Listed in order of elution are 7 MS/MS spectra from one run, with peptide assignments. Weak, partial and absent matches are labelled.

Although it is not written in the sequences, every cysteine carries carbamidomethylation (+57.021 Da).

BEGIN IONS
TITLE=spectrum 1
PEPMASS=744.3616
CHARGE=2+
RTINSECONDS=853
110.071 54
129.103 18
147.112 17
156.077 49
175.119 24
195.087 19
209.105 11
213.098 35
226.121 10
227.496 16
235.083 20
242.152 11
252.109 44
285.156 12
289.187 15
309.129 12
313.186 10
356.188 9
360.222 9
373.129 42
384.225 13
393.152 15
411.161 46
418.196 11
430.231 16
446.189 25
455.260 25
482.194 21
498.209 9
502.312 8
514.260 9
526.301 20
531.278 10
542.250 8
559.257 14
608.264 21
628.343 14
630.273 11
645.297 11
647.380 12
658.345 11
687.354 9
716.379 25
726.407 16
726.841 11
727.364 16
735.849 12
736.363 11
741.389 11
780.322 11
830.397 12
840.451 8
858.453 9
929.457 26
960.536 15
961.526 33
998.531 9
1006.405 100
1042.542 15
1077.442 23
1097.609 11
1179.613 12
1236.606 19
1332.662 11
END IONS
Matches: {"NHGHIVTVASVCGH": "very strong"}
Mods: only the fixed ones
Fragment ions: 110.071 (imm. H), 156.077 (y1), 195.087 (y2-18), 213.098 (y2), 235.083 (b2-17), 252.109 (b2), 309.129 (b3), 373.129 (y3), 418.196 (a4), 446.189 (b4), 542.250 (b5-17), 630.273 (y6), 658.345 (b6), 687.354 (y13^2), 735.849 (precursor-17^2), 741.389 (b7-18), 830.397 (y8), 840.451 (b8-18), 858.453 (b8), 929.457 (y9), 998.531 (b10-18), 1042.542 (y10), 1179.613 (y11), 1236.606 (y12), 1332.662 (b13)

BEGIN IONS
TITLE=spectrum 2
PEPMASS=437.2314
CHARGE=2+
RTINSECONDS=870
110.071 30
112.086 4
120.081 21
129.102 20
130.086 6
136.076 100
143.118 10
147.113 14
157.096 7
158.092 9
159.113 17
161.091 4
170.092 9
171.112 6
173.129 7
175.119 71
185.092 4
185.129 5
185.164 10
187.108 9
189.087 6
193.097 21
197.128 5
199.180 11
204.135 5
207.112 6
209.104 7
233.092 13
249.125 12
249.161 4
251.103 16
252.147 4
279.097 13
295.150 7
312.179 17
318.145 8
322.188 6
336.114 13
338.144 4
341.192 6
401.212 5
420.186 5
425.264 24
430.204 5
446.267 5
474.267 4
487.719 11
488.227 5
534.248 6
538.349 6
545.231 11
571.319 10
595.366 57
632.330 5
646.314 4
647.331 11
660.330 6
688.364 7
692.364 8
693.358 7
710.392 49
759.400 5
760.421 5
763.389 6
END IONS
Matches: {"YN[Deamidated]GLIHR": "very strong"}
Mods: deamidation on N2
Fragment ions: 110.071 (imm. H), 112.086 (imm. R-17), 136.076 (imm. Y), 143.118 (int. GL-28), 158.092 (y1-17), 171.112 (int. GL), 175.119 (y1), 251.103 (a2), 279.097 (b2), 295.150 (y2-17), 312.179 (y2), 336.114 (b3), 425.264 (y3), 538.349 (y4), 595.366 (y5), 693.358 (y6-17), 710.392 (y6)

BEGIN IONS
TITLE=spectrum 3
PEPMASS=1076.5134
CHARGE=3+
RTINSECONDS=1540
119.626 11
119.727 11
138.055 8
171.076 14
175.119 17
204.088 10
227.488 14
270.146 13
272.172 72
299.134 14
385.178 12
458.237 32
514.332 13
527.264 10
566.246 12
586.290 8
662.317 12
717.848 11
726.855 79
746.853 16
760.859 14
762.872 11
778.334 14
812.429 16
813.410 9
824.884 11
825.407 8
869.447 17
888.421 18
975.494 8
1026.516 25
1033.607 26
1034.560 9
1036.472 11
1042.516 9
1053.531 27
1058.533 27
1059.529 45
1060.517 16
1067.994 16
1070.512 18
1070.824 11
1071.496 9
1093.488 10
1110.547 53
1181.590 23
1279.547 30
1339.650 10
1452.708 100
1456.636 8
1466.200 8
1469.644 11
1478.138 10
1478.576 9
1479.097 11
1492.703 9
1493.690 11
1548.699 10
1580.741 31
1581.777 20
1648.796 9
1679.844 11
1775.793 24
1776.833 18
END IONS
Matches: {"GPSGPP[Oxidation]GP[Oxidation]DGNKGEP[Oxidation]GVVGAP[Oxidation]GTAGPSGPSGLPGER": "very weak", "GPSGP[Oxidation]P[Oxidation]GPDGNKGEP[Oxidation]GVVGAP[Oxidation]GTAGPSGPSGLPGER": "very weak"}
The site of the modification is ambiguous.
Fragment ions, taking the likeliest candidate: 171.076 (int. P[Oxidation]G), 175.119 (y1), 270.146 (int. P[Oxidation]GV), 299.134 (b4), 458.237 (y4), 527.264 (y11^2), 717.848 (y16-18^2), 726.855 (y16^2), 812.429 (y8), 869.447 (y9), 888.421 (b20^2), 1053.531 (y11), 1059.529 (y24-17^2), 1070.512 (precursor-18^3), 1070.824 (precursor-17^3), 1093.488 (b12), 1110.547 (y12), 1181.590 (y13), 1279.547 (b14), 1339.650 (y15), 1452.708 (y16), 1493.690 (y33^2), 1548.699 (b17), 1580.741 (y18), 1679.844 (y19), 1775.793 (b20)

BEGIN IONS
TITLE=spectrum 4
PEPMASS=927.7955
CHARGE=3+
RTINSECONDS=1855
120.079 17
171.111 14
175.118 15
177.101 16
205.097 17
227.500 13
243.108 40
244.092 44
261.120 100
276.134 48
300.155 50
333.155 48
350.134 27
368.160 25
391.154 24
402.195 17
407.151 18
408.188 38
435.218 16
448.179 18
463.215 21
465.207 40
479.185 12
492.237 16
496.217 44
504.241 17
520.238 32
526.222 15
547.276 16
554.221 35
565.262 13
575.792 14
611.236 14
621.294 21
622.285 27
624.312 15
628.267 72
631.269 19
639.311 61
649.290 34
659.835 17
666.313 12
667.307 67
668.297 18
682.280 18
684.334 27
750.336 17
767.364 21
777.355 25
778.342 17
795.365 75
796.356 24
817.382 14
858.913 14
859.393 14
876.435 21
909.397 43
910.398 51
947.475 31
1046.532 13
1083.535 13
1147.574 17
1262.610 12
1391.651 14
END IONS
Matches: {"KGLQVDLHSDGPAAEDTVASEQSLGQK selected as M+1": "strong"}
Mods: none
Fragment ions: 547.276 (b10^2), 575.792 (b11^2), 624.312 (b12^2), 659.835 (b13^2), 767.364 (y15^2), 817.382 (b16^2), 858.913 (b17-18^2), 859.393 (b17-17^2), 876.435 (y8), 947.475 (y9), 1046.532 (y10), 1147.574 (y11), 1262.610 (y12), 1391.651 (y13)

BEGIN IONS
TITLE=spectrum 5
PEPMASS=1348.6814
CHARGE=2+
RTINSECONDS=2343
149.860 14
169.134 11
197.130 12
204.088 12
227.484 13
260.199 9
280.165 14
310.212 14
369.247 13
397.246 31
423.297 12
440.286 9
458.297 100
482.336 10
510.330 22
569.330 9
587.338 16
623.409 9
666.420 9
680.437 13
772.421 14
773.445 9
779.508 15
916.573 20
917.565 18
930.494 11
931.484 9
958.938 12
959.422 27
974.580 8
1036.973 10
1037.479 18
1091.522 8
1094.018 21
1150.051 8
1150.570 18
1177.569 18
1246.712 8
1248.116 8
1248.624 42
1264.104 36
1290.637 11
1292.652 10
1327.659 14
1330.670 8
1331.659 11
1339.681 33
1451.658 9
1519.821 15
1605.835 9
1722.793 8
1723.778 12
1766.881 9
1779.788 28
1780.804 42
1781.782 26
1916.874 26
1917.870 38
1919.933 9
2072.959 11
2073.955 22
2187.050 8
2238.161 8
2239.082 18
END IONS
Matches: {"LSPVILGVHGGSQ[Deamidated]CLSCGTGQEPTLK": "moderate"}
Fragment ions: 169.134 (int. PV-28), 197.130 (int. PV), 260.199 (y2), 280.165 (b3-18), 397.246 (b4), 423.297 (int. PVIL), 440.286 (y4-18), 458.297 (y4), 482.336 (a5), 510.330 (b5), 569.330 (y5-18), 587.338 (y5), 623.409 (b6), 680.437 (b7), 772.421 (y7), 779.508 (b8), 916.573 (b9), 930.494 (y9), 959.422 (y18^2), 1037.479 (y20^2), 1094.018 (y21^2), 1150.570 (y22^2), 1177.569 (y11), 1246.712 (b13), 1248.624 (y24^2), 1290.637 (y12), 1339.681 (precursor-18^2), 1519.821 (b15), 1723.778 (y16), 1766.881 (b17), 1780.804 (y17), 1917.870 (y18), 2073.955 (y20), 2187.050 (y21), 2239.082 (b22)

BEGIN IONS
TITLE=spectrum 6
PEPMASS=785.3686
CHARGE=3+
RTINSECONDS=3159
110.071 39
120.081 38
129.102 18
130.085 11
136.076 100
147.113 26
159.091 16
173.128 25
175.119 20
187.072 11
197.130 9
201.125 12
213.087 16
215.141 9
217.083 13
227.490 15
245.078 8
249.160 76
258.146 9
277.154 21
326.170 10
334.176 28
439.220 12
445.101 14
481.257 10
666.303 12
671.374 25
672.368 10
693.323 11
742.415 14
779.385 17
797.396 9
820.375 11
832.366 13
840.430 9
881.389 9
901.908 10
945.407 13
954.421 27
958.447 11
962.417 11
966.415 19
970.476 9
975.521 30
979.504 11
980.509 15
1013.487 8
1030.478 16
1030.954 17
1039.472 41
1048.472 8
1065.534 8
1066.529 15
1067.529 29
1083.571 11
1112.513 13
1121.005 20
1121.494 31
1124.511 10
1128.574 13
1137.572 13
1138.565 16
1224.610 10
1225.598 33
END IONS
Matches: {"LYGISLCQAILDETKGDYEK, carrying a calcium ion in place of two protons (+37.947 Da) at an undetermined site": "weak"}
Fragment ions: 129.102 (y1-18), 130.085 (y1-17), 136.076 (imm. Y), 147.113 (y1), 249.160 (a2), 258.146 (y2-18), 277.154 (b2), 334.176 (b3), 439.220 (y3), 693.323 (y18^3), 901.908 (y15-18^2), 945.407 (y16-18^2), 954.421 (y16^2), 958.447 (b17^2), 1030.478 (y18-18^2), 1039.472 (y18^2), 1121.005 (y19^2)

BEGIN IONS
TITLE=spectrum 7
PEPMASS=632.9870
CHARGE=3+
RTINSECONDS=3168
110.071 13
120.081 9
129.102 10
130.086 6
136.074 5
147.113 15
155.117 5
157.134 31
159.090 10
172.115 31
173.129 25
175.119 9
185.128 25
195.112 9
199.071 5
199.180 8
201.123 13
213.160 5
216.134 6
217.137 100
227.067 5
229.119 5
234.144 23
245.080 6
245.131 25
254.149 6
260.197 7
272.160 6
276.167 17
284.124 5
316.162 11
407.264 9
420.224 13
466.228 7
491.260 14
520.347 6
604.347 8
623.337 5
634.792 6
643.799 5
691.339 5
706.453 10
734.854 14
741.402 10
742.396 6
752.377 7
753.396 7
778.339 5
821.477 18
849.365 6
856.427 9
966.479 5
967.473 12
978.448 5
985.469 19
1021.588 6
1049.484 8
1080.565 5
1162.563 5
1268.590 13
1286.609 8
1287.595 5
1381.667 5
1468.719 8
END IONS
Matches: unknown

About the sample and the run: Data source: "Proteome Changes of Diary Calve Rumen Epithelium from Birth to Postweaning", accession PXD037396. The sample derives from Bos taurus. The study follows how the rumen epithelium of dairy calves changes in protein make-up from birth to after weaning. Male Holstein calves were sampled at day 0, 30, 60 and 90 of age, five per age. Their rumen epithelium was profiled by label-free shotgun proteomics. Rumen epithelium ground in liquid nitrogen, lysed in urea buffer, reduced, alkylated, acetone precipitated, trypsin digested and C18 desalted. Label-free nanoLC-MS/MS on a C18 column with a Q Exactive HF, data-dependent top-40 HCD. The enzyme used for digestion was trypsin. Tandem mass spectra were obtained on Q Exactive HF by means of HCD fragmentation.